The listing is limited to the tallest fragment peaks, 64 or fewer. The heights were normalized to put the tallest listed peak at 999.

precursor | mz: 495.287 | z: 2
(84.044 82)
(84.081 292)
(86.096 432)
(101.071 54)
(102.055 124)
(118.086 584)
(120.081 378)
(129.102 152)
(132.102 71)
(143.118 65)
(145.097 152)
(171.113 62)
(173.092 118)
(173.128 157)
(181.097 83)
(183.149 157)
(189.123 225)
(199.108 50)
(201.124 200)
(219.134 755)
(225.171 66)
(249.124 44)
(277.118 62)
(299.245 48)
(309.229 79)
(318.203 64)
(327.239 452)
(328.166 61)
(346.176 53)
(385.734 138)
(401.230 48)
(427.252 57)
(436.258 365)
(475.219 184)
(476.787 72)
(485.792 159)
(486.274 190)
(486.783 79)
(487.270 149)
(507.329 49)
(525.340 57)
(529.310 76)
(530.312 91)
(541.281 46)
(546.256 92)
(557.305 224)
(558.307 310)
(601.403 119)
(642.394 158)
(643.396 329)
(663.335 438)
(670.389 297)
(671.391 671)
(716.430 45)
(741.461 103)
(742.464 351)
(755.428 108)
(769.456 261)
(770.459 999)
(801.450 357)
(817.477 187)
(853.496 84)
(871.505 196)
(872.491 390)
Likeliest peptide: KVVPTFEAV, probability 0.98
Mods: none; Share of listed intensity explained: 32%; Cleavages seen: 4 of 8; Source protein: HAUS augmin-like complex subunit 5 (HAUS5, O94927); Residues: 428-436; Species: Homo sapiens
Fragment matches:
m/z 118.086: y1
m/z 189.123: y2
m/z 663.335: y6
m/z 327.239: b3
m/z 525.340: b5
m/z 801.450: b7
m/z 401.230: b7^2
m/z 872.491: b8
m/z 171.113: y2-H2O
m/z 309.229: b3-H2O
m/z 507.329: b5-H2O
m/z 299.245: a3
m/z 328.166: internal PTF-H2O
m/z 346.176: internal PTF
m/z 475.219: internal PTFE
m/z 546.256: internal PTFEA
m/z 84.044: imm. E-H2O
m/z 84.081: imm. K-NH3
m/z 102.055: imm. E
m/z 120.081: imm. F
Apparently also in the isolation window: RLSEAIVTV (2+), giving y2 219.134, y3 318.203, b5 557.305, b6 670.389, b7 769.456

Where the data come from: The specimen is from Homo sapiens. Conditions of this sample: run type: fraction series; strain: SK-N-MC expressing HLA-A*02:01; material: cells; health: Ewing sarcoma; treatment: interferon gamma; dose: 100 IU/mL; time: 24 h; extract: HLA class I peptides (bb7.2 immunoprecipitation); fraction: 9. These are peptides measured without any protease digest. Mass spectrometer Orbitrap Fusion, fragmentation HCD.